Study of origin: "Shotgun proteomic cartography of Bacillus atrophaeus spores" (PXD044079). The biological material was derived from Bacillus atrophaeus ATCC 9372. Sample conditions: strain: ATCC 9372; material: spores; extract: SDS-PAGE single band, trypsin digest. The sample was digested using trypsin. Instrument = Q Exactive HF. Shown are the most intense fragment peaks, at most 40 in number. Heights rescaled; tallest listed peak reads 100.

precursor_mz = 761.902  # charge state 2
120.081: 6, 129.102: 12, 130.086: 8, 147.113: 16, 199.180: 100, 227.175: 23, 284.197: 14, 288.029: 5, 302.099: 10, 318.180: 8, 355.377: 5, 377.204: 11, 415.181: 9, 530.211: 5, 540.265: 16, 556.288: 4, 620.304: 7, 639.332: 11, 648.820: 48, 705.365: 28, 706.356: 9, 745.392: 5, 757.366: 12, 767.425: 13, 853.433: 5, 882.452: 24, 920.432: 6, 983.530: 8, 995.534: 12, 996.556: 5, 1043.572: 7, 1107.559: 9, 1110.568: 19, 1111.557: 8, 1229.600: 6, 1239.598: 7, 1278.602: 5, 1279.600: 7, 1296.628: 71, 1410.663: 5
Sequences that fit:
1. IIGEDIDKVYTEK	confident
Modified residues: none
Elemental formula: C68H111N15O24
Bonds covered: 11 of 12
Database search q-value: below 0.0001
Precursor neutral mass: 1521.789 Da
Peaks accounted for: y1 +K (147.11), y3 +TE (377.20), y4 +Y (540.27), y5 +V (639.33), y6 +K (767.43), y7 +D (882.45), y8 +I (995.53), y9 +D (1110.57), y10 +E (1239.60), y10^2+ (620.30), y11 +G (1296.63), y11^2+ (648.82), y12^2+ +I (705.37), b2 +II (227.18), b3 +G (284.20), b9 (983.53), y1-H2O (129.10), y1-NH3 (130.09), y11-H2O (1278.60), y11-NH3 (1279.60), a2 (199.18), internal GED (302.10), internal IGED (415.18)